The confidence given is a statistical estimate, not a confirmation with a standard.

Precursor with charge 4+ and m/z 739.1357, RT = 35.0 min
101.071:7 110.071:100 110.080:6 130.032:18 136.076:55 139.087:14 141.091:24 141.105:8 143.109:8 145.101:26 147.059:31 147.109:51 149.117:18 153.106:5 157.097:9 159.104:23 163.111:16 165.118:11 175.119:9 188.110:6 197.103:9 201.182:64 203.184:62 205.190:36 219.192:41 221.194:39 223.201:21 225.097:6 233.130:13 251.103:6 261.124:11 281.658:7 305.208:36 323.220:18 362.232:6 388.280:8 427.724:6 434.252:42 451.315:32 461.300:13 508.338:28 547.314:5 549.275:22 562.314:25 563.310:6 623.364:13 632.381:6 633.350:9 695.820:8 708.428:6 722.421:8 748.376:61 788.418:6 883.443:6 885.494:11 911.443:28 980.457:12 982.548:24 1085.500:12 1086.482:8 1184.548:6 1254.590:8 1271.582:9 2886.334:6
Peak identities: 451.315 -> y1+, 508.338 -> y2+, 623.364 -> y3+, 722.421 -> y4+, 885.494 -> y5+, 982.548 -> y6+, 434.252 -> b1+, 562.314 -> b2+, 633.350 -> b3+, 748.376 -> b4+, 911.443 -> b5+, 1085.500 -> b6+, 1184.548 -> b7+, 1271.582 -> b8+, 695.820 -> b9-H2O++, 883.443 -> a5+, 101.071 -> imm. Q, 110.071 -> imm. H, 136.076 -> imm. Y
Peptide: [iTRAQ8plex]-EQADYC[Propionamide]VSHMK[iTRAQ8plex]PYVDGK[iTRAQ8plex]
Confidence: 0.90
PTMs: an iTRAQ 8-plex tag on the N-terminus, propionamide on C6, an iTRAQ 8-plex tag on K11 and an iTRAQ 8-plex tag on K17
Calculated mass: 2952.5242 Da
Error: -3.5 ppm
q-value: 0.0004
Measured neutral mass: 2952.514 Da
Order taken from the database: H9-K11

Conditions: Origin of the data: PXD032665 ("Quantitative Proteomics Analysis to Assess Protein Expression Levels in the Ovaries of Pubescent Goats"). The sample was sourced from Capra hircus. Experimental condition: strain: Anhui white goat; material: ovary; itraq mix: prepubertal and pubertal ovaries. Proteolysis: trypsin. Analysis was carried out on Q Exactive HF.